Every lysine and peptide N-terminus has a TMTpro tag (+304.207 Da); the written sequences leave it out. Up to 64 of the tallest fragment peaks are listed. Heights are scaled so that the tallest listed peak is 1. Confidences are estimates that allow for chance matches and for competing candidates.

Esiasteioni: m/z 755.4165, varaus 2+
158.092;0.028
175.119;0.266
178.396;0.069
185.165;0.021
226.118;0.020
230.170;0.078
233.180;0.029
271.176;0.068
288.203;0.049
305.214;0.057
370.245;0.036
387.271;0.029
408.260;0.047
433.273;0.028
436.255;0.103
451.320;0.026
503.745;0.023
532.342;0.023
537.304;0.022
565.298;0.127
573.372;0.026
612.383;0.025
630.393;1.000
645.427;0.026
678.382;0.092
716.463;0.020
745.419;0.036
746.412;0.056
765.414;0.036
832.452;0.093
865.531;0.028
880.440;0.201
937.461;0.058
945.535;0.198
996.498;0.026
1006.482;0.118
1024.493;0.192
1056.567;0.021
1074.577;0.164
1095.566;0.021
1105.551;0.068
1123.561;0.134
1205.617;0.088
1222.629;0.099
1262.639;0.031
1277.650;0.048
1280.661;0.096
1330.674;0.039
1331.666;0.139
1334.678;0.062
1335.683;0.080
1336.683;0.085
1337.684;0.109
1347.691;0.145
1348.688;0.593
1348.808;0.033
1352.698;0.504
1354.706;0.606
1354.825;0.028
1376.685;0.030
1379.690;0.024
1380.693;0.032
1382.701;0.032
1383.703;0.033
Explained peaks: 175.119 y1 +R; 288.203 y2 +I; 387.271 y3 +V; 573.372 y5 +SV; 630.393 y6 +G; 745.419 y7 +D; 832.452 y8 +S; 945.535 y9 +L; 1074.577 y10 +E; 436.255 b1 +M; 565.298 b2 +E; 678.382 b3 +L; 765.414 b4 +S; 880.440 b5 +D; 937.461 b6 +G; 1024.493 b7 +S; 1123.561 b8 +V; 1222.629 b9 +V; 158.092 y1-NH3; 271.176 y2-NH3; 370.245 y3-NH3; 612.383 y6-H2O; 1056.567 y10-H2O; 1006.482 b7-H2O; 1105.551 b8-H2O; 408.260 a1; 537.304 a2; 996.498 a7; 1095.566 a8; 746.412 precursor-H2O^2; 305.214 whole tag
Best candidate: MELSDGSVVIR
Confidence: 99%
Mods: only the fixed ones
Elemental formula: C58[13C]7H113N15[15N]2O21S
Mass error: -0.6 ppm
Share of listed intensity explained: 52%
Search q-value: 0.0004
Source protein: Large ribosomal subunit protein bL31m (MRPL36, P36531)
Protein positions: 49-59
Neutral mass: 1508.818 Da
Order taken from the database: none

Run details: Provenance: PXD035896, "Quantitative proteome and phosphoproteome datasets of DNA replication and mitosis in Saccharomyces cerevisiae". Biological source: Saccharomyces cerevisiae. The sample: strain: W303; material: cells; genotype: wild type; medium: YEPD (yeast extract, peptone, glucose); method: TMT isobaric labelling. Peptides were generated by digestion with trypsin. The spectra were recorded with HCD fragmentation.